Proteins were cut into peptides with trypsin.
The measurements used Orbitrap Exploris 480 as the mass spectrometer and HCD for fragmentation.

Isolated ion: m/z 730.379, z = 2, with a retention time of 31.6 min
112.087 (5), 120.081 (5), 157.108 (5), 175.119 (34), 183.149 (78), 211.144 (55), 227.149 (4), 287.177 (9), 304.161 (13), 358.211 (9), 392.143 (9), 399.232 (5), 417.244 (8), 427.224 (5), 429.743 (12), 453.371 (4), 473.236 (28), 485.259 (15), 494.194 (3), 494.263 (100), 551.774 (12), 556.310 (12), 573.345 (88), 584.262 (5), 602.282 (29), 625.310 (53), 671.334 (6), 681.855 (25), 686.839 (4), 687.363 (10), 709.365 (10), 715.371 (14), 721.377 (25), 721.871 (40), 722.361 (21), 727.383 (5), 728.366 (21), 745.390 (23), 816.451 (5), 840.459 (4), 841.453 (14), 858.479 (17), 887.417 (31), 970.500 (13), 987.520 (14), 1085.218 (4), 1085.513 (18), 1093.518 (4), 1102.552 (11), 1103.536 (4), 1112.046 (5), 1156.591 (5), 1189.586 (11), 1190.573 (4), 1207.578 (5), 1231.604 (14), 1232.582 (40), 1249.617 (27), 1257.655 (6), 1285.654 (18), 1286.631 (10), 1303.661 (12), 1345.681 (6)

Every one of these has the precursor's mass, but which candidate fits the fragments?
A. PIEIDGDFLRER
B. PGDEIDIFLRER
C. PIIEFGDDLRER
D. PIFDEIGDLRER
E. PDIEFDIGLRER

Answer: D
Matching the b and y ions to the spectrum gives 10 for A, 7 for B, 10 for C, 21 for D and 10 for E.

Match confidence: 99%
Peak labels: 175.119 y1 | 304.161 y2 | 573.345 y4 | 745.390 y6 | 858.479 y7 | 429.743 y7++ | 987.520 y8 | 494.263 y8++ | 1102.552 y9 | 551.774 y9++ | 1249.617 y10 | 625.310 y10++ | 681.855 y11++ | 211.144 b2 | 358.211 b3 | 473.236 b4 | 602.282 b5 | 715.371 b6 | 887.417 b8 | 1156.591 b10 | 1285.654 b11 | 157.108 y1-H2O | 556.310 y4-NH3 | 727.383 y6-H2O | 728.366 y6-NH3 | 840.459 y7-H2O | 841.453 y7-NH3 | 970.500 y8-NH3 | 485.259 y8-H2O++ | 1085.513 y9-NH3 | 1231.604 y10-H2O | 1232.582 y10-NH3 | 1345.681 y11-NH3 | 584.262 b5-H2O | 183.149 a2 | 721.377 prec-H2O++ | 721.871 prec-NH3++ | 392.143 int FDE | 399.232 int LRE | 112.087 imm. R-NH3 | 120.081 imm. F